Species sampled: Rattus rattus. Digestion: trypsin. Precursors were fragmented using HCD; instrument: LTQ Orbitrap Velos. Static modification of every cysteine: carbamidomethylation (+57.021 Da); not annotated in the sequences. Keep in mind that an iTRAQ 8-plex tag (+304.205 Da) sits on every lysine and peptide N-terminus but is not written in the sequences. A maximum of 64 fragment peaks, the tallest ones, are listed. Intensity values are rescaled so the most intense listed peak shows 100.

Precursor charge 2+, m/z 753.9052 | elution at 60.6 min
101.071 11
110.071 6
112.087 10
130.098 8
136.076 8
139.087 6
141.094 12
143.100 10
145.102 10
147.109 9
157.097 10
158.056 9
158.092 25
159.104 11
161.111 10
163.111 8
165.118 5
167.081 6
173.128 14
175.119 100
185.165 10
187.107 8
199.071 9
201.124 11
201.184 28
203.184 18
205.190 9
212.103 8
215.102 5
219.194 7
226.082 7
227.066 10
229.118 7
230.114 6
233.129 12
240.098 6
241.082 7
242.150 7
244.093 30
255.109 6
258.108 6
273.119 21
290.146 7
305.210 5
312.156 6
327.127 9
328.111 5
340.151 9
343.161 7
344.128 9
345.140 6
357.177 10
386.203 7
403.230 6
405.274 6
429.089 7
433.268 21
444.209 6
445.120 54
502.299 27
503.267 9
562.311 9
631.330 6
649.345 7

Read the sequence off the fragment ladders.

From precursor m/z 753.9052 and charge 2+, the neutral mass comes to 1505.796 Da.

With water plus a proton (19.018) as the starting point, the y ladder from the C-terminus reads:
y1 175.119: +156.101 = R
y2 290.146: +115.027 = D
y3 403.230: +113.084 = L/I
y4 502.299: +99.069 = V
Intact peptide (MH+) less the final y ion: 1004.50 = a gap (residues unknown)

b ladder, starting at 1.007 for a proton, read from the N-terminus:
b1 433.268: +432.261 = Q with the terminal +304.21
b2 562.311: +129.043 = E
b3 649.345: +87.034 = S

The complement of y 502.299 lies 356.17 from b 649.345: a gap (residues unknown)

What the steps support is QES(356.17 Da)VLDR; they leave the rest open. Each L may be isoleucine.

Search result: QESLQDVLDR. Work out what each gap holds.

The gap of 356.17 is LQD, calculated 356.170.
The whole peptide comes to 1505.799 Da, against 1505.796 measured.

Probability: 0.99
Marked peaks: 101.071 is imm(Q), 112.087 is imm(R-NH3), 158.092 is y1-NH3, 175.119 is y1, 273.119 is y2-NH3, 290.146 is y2, 305.210 is cleaved tag, 343.161 is int. QDV, 357.177 is int. LQD, 386.203 is y3-NH3, 403.230 is y3, 405.274 is a1, 433.268 is b1, 444.209 is int. SLQD, 502.299 is y4, 562.311 is b2, 631.330 is b3-H2O, 649.345 is b3